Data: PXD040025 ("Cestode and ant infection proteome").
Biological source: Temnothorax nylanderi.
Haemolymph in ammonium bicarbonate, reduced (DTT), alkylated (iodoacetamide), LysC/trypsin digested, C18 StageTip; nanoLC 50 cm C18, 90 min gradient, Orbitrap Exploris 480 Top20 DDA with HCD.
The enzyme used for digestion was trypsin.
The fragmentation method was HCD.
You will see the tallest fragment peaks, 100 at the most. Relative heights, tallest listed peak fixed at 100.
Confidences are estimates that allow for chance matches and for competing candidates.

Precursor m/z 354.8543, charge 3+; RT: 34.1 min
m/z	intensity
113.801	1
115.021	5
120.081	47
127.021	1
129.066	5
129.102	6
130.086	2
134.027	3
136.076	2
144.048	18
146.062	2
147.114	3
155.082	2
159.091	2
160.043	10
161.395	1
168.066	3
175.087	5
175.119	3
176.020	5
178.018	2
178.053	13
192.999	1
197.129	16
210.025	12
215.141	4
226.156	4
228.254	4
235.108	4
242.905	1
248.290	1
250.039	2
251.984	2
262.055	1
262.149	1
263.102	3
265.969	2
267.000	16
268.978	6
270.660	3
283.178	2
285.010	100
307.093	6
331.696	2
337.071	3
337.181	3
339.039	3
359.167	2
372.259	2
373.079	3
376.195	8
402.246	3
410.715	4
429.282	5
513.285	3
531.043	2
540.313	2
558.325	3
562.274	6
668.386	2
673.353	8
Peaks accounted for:
m/z 120.081: F immonium
m/z 673.353: y6
m/z 129.102: y1-H2O
m/z 429.282: y4
m/z 215.141: y4++
m/z 410.715: y7++
m/z 147.114: y1
m/z 558.325: y5
m/z 337.181: y6++
m/z 270.660: y5-H2O++
m/z 130.086: y1-NH3
m/z 372.259: y3
m/z 540.313: y5-H2O
m/z 283.178: internal-GPK
Possible peptides:
#1 EIFDEGPKK (confidence 99%)
Mods: none; Chemical formula: C48H75N11O16; Precursor error: +1.6 ppm; Bonds covered: 6 of 8; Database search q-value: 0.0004; Precursor neutral mass: 1061.541 Da; Stretches of unproven order: E1-I2, P7-K8